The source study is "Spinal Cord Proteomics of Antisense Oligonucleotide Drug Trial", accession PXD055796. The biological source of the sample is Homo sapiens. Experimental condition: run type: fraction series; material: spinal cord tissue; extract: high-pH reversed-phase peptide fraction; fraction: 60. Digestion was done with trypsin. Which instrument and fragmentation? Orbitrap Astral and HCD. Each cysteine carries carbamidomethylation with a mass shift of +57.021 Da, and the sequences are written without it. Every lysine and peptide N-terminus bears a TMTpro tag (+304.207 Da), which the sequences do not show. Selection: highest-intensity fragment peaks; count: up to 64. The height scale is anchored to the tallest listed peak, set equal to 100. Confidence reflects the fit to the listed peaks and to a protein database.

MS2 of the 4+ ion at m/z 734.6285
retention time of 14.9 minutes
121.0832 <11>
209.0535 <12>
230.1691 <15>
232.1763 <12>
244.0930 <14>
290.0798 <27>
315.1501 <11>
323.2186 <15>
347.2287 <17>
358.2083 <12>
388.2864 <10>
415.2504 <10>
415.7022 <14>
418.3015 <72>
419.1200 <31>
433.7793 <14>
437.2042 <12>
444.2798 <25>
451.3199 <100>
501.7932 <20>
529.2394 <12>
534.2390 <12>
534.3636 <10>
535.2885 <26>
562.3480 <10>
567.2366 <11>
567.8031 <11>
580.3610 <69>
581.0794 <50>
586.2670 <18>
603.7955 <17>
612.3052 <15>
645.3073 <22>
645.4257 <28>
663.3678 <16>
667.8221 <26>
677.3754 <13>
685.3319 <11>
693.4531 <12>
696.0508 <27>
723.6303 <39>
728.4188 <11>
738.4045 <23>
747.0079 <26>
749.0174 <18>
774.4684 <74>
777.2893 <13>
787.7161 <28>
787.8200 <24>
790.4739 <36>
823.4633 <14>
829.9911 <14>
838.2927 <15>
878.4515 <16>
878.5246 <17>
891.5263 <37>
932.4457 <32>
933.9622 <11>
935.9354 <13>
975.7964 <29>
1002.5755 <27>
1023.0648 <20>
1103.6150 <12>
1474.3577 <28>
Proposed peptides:
  ILNEIDAGVCEEMTYAEIEK, 90%
PTMs: only the fixed ones | Molecular formula: C115[13C]14H209N25[15N]4O43S2 | Calculated monoisotopic mass: 2934.4852 Da | Error: -0.1 ppm | Intensity explained: 31% | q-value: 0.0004 | From protein: 6-phosphofructo-2-kinase/fructose-2,6-bisphosphatase 2 (PFKFB2, O60825) | Stretches of unproven order: L2-N3, I5-D6, A7-E17
Fragment matches:
| m/z | ion |
|---|---|
| 244.0930 | internal DAG |
| 347.2287 | y3++ |
| 418.3015 | b1 |
| 419.1200 | internal CEE |
| 451.3199 | y1 |
| 562.3480 | y2-H2O |
| 580.3610 | y2 |
| 645.4257 | b3 |
| 693.4531 | y3 |
| 774.4684 | b4 |
| 1002.5755 | b6 |